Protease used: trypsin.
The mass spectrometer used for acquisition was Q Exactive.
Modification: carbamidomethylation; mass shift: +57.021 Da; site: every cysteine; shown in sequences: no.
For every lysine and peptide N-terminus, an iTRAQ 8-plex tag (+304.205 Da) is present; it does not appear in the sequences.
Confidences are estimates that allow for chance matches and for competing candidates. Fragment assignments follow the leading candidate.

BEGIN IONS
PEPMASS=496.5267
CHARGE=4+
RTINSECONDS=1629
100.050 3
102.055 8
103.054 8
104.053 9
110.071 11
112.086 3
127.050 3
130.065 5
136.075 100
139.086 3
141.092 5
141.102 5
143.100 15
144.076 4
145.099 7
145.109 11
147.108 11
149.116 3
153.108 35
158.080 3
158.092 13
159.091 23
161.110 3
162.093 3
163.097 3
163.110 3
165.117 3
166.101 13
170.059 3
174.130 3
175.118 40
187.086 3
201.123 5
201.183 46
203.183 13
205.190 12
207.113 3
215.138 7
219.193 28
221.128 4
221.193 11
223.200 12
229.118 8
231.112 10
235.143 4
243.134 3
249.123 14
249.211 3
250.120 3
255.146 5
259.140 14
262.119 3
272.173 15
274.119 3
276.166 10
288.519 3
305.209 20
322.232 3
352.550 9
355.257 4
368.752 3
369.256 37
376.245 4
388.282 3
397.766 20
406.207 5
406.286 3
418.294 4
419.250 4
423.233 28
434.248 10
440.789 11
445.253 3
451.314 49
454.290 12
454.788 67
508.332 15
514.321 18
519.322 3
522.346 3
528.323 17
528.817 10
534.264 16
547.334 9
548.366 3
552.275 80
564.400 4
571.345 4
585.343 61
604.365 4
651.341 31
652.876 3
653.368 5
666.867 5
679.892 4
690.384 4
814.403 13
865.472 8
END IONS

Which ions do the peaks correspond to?
175.118 is y_1, 276.166 is y_2, 423.233 is y_3, 552.275 is y_4, 651.341 is y_5, 814.403 is y_6, 369.256 is b_1++, 397.766 is b_2++, 454.788 is b_3++, 528.323 is b_4++, 585.343 is b_5++, 666.867 is b_6++, 158.092 is y_1-NH3, 259.140 is y_2-NH3, 406.207 is y_3-NH3, 534.264 is y_4-H2O, 519.322 is b_4-H2O++, 201.123 is int(VE-CO), 221.128 is int(FT-CO), 229.118 is int(VE), 231.112 is int(FT-H2O), 249.123 is int(FT), 262.119 is int(NF), 102.055 is Imm-E, 112.086 is Imm-R-NH3, 136.075 is Imm-Y, 305.209 is cleaved tag

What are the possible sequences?
KGNFNYVEFTR - 0.99

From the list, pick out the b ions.
b1, b2, b3, b4, b5 and b6.

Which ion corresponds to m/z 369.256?
Peak at m/z 369.256, assigned b_1++: the first residue (K), charge 2+.

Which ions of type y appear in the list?
y1, y2, y3, y4, y5 and y6.